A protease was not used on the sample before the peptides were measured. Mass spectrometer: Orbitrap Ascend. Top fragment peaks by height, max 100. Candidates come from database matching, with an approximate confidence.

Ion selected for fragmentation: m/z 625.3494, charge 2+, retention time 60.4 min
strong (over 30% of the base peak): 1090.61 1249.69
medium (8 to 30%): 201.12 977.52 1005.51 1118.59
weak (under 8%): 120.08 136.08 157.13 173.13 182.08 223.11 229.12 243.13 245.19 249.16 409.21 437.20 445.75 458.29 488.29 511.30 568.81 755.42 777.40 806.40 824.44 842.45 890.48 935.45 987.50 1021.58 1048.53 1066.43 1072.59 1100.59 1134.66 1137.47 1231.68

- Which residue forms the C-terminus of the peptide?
  Leucine or isoleucine, i.e. L/I.

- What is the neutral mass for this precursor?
  It comes to 1248.684 Da, via (m/z − 1.00728) × 2.

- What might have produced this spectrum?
  DINKRGASYIL
Estimated probability: 99%

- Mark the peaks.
  y2 = 245.19; y9 = 1021.58; y9(2+) = 511.30; y10 = 1134.66; b2 = 229.12; b7 = 755.42; b8 = 842.45; b9 = 1005.51; b10 = 1118.59; b8-18 = 824.44; b9-18 = 987.50; b10-18 = 1100.59; a2 = 201.12; a9 = 977.52; a10 = 1090.61; prec = 1249.69; imm. Y = 136.08

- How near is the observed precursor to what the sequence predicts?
  Calc. m/z 625.3486, error +1.3 ppm.

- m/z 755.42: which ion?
  At m/z 755.42 the ion is b7, which denotes the first 7 residues (DINKRGA), charge 1+.

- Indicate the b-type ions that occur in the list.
  b2, b7, b8, b9 and b10.

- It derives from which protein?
  Leukocyte elastase inhibitor (SERPINB1, P30740), residues 76 to 86.